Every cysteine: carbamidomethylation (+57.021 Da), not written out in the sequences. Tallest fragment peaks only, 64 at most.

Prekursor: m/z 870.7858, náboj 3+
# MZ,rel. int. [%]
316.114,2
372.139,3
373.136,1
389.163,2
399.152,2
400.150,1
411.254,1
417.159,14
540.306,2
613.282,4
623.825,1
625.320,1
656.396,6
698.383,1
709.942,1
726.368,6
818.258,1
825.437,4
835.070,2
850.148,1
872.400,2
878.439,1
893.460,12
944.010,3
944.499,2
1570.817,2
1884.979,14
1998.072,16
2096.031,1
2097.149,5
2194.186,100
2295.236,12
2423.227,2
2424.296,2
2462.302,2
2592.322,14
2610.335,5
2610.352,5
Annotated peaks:
  656.40 y6
  1570.82 y14
  893.46 y17++
  1884.98 y18
  1998.07 y19
  2097.15 y20
  2194.19 y21
  2295.24 y22
  2424.30 y23
  316.11 b3
  417.16 b4
  613.28 b6
  726.37 b7
  825.44 b8
  399.15 b4-H2O
  389.16 a4
  2610.34 p
Best hit: GEETPVIVGSALCALEGRDPELGLK
Probability: 0.90
Mods: only the fixed ones
Calculated monoisotopic mass: 2609.3371 Da
Precursor mass error: -0.6 ppm
Cleavages seen: 9 of 24
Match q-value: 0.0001
Source protein: Elongation factor Tu, mitochondrial (TUFM, P49411)
Precursor neutral mass: 2609.336 Da
Residues the ladder does not order: G1-E2, G9-A11, L12-D19, P20-K25

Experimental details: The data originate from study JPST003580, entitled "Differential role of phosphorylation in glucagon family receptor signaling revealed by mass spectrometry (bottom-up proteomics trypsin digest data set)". Sample organism: Homo sapiens. Sample conditions: strain: FreeStyle 293-F; material: cells; treatment: GIP (1-42); dose: 1 µM; time: 10 min. Proteins were proteolysed with trypsin.